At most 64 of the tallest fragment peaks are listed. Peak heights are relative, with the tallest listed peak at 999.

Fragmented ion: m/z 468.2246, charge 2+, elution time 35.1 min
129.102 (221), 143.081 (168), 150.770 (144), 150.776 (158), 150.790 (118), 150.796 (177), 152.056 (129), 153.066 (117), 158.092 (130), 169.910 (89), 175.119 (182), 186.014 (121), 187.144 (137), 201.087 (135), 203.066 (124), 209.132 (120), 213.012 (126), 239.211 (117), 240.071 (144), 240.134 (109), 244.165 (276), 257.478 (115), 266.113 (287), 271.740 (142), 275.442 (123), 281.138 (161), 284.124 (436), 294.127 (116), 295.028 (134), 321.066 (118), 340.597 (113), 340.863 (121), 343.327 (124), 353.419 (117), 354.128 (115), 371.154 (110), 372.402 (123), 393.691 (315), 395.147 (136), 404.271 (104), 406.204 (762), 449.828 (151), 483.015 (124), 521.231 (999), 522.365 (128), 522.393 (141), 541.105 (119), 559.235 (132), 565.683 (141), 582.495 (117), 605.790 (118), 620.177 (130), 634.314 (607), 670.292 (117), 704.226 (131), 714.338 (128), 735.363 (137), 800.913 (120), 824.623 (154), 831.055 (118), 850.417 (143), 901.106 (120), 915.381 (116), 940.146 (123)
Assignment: [+42.0106]-ASTLDGSSR - 0.99
PTMs: acetylation on the N-terminus; Formula: C36H62N12O17; Monoisotopic mass: 934.4356 Da; Mass error: -1.0 ppm; Source protein: FAD-binding domain-containing protein (CHLRE_02g096250v5, A0A2K3E1Z1); Measured neutral mass: 934.435 Da; Order not shown by the fragments: A1-S2, G6-S8
Peak annotations:
158.092  y1-17
175.119  y1
201.087  b2
284.124  b3-18
406.204  y4
521.231  y5
634.314  y6
735.363  y7

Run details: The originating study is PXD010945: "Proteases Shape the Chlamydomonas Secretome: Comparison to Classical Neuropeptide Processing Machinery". Sample species: Chlamydomonas reinhardtii. Experimental condition: material: soluble secretome of mating gametes; extract: SDS-PAGE gel slice, tryptic digest. Peptides were produced with trypsin as the protease. Source instrument: Orbitrap Fusion.